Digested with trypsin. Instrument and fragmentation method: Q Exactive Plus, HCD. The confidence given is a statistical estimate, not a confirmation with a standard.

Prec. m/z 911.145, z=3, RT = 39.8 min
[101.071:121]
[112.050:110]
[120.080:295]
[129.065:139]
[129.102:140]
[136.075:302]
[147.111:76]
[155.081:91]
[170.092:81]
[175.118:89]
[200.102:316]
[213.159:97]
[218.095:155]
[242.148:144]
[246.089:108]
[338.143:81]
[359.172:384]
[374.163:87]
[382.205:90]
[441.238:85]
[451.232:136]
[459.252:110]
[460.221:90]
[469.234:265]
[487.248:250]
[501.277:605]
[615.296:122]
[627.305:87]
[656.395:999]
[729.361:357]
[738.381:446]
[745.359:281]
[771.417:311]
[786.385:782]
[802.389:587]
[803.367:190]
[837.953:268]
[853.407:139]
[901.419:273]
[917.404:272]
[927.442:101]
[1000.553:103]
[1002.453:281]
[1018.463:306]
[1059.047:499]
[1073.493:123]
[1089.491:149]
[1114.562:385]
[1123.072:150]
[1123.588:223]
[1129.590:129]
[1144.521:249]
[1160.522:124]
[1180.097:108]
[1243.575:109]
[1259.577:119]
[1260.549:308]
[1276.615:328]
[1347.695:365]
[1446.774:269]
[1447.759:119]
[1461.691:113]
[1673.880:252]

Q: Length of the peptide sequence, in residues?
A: A total of 28 residues.

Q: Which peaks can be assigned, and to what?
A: y1+ at 147.111 | y6+ at 656.395 | y7+ at 771.417 | y9+ at 1000.553 | y10+ at 1129.590 | y12+ at 1347.695 | y13+ at 1446.774 | y16+ at 1673.880 | y21++ at 1059.047 | y22++ at 1123.072 | b2+ at 129.065 | b3+ at 200.102 | b5+ at 374.163 | b6+ at 487.248 | b7+ at 615.296 | y1-H2O+ at 129.102 | y22-NH3++ at 1114.562 | b6-H2O+ at 469.234 | a2+ at 101.071 | a6+ at 459.252 | internal-AIG at 242.148 | immonium F at 120.080

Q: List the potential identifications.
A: GAASSLQGSDAIGGIVAFETKDPADILK (prob. 0.99)

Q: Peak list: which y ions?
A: y1, y6, y7, y9, y10, y12, y13, y16, y21 and y22.

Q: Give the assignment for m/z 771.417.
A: m/z 771.417 is labelled y7+, which refers to the last 7 residues (DPADILK), charge 1+.

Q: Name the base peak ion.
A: m/z: 656.395 | Ion: y6+ | Description: the last 6 residues (PADILK), charge 1+